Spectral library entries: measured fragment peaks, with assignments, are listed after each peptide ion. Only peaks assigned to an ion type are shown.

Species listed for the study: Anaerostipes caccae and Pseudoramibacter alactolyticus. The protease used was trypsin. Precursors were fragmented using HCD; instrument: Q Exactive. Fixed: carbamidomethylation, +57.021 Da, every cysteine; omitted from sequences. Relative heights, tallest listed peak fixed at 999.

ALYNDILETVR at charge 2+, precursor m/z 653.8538
136.076 999 imm Y
157.133 808 a2
175.119 218 y1
185.129 425 b2
201.123 109 int. TV
278.112 148 int. YN
375.234 109 y3
393.141 155 int. YND
504.274 212 y4
617.360 538 y5
730.436 293 y6
845.478 500 y7
942.474 90 y8-NH3
959.519 639 y8
1122.573 485 y9
Reliability: 99%

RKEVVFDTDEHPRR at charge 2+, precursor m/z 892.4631
157.108 32 y1-H2O
175.119 475 y1
268.177 25 b2-NH3
285.201 21 b2
414.246 51 b3
428.271 37 y3
565.328 116 y4
677.333 40 y11-NH3^2
694.373 297 y5
805.407 184 b13^2
814.414 490 y13^2
857.448 44 b7-NH3
874.472 441 b7
883.459 713 prec-H2O^2
883.953 999 prec-NH3^2
910.446 208 y7
1090.551 395 b9
1191.591 35 a10
1202.569 29 b10-NH3
1219.601 154 b10
1356.654 63 b11
1591.796 34 b13-H2O
1609.813 264 b13
Reliability: 99%

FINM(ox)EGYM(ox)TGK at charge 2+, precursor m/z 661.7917
102.055 76 imm E
104.053 61 imm M
120.081 999 imm F
129.102 263 y1-H2O
130.087 108 y1-NH3
136.075 149 imm Y
147.113 153 y1
186.124 41 y2-H2O
187.108 36 y2-NH3
204.134 98 y2
228.134 43 int. IN
233.165 955 a2
261.159 196 b2
262.085 66 int. NM(ox)
305.182 163 y3
375.205 116 b3
388.219 39 y4-CH4SO
391.129 33 int. NM(ox)E
452.217 42 y4
531.715 41 y9^2
608.300 80 y6-CH4SO
615.282 35 y5
672.302 198 y6
737.345 36 y7-CH4SO
801.344 108 y7
998.431 188 y9-CH4SO
1045.395 30 y9-NH3
1046.394 34 y9-NH3 M+1
1062.419 189 y9
Reliability: 99%